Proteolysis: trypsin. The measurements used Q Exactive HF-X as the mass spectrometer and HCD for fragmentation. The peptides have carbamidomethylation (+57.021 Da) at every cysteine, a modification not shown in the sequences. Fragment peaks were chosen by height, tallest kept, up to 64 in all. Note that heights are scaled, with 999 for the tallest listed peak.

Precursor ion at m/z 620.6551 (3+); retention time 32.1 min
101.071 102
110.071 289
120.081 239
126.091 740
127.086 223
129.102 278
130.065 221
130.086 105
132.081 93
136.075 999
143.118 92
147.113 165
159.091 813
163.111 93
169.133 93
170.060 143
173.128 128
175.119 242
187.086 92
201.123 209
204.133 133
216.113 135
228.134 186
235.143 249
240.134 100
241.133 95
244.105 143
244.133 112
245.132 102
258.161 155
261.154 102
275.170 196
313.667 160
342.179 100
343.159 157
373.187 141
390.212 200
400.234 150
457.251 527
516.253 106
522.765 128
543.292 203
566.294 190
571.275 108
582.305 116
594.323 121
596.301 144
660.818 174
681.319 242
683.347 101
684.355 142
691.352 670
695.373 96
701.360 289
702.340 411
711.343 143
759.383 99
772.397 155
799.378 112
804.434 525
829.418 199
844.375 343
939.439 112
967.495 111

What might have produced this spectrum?
GK(ac)DIDLDASVIAYGPQR - confident, 99%

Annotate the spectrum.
[(175.119, "y1"), (400.234, "y3"), (457.251, "y4"), (691.352, "y6"), (804.434, "y7"), (228.134, "b2"), (343.159, "b3"), (571.275, "b5"), (684.355, "b6"), (799.378, "b7"), (939.439, "b9-H2O"), (101.071, "imm Q"), (126.091, "imm K(ac)-NH3"), (136.075, "imm Y"), (143.118, "imm K(ac)")]